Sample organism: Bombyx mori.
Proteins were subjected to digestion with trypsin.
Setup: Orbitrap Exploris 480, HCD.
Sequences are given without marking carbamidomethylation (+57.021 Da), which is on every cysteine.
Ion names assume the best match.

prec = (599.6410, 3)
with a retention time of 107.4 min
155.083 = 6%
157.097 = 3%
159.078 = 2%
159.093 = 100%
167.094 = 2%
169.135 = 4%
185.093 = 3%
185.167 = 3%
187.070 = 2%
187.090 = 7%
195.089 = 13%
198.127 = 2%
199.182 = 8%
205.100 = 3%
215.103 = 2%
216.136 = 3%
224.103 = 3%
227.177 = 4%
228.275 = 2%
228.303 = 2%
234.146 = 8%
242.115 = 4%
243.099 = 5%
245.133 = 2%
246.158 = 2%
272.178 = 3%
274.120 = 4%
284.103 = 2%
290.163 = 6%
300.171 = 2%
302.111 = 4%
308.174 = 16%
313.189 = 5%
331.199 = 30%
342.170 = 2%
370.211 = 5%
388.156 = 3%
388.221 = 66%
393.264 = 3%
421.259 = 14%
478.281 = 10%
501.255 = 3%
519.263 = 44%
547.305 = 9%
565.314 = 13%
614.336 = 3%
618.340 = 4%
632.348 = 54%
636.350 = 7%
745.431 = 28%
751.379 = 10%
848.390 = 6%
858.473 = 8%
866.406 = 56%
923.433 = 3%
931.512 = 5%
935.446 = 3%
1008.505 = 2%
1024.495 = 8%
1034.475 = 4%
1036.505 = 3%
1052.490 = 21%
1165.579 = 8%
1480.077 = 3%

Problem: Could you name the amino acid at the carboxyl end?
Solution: Lysine [K].

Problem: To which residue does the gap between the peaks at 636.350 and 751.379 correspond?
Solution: The gap comes to 115.029. The residue that fits is aspartate (D), residue mass 115.027.

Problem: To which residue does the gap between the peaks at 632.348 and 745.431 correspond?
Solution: Gap 113.083: leucine or isoleucine (L/I), residue mass 113.084.

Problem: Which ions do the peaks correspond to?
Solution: 234.15 (y2 +SK), 331.20 (y3 +P), 388.22 (y4 +G), 519.26 (y5 +M), 632.35 (y6 +L), 745.43 (y7 +L), 931.51 (y8 +W), 195.09 (b2 +HG), 308.17 (b3 +L), 421.26 (b4 +L), 478.28 (b5 +G), 565.31 (b6 +S), 636.35 (b7 +A), 751.38 (b8 +D), 866.41 (b9 +D), 1052.49 (b10 +W), 1165.58 (b11 +L), 216.14 (y2-H2O), 313.19 (y3-H2O), 157.10 (y3-H2O²⁺), 370.21 (y4-H2O), 501.26 (y5-H2O), 614.34 (y6-H2O), 290.16 (b3-H2O), 547.31 (b6-H2O), 618.34 (b7-H2O), 848.39 (b9-H2O), 1034.48 (b10-H2O), 167.09 (a2), 393.26 (a4), 1024.50 (a10), 155.08 (internal-GP), 159.08 (internal-SA), 185.09 (internal-PS), 199.18 (internal-LL-CO), 224.10 (internal-GPS-H2O), 227.18 (internal-LL), 242.12 (internal-GPS), 245.13 (internal-LM), 272.18 (internal-WL-CO), 300.17 (internal-WL), 159.09 (immonium W)

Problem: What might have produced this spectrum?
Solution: HGLLGSADDWLLMGPSK
Posterior probability: 0.99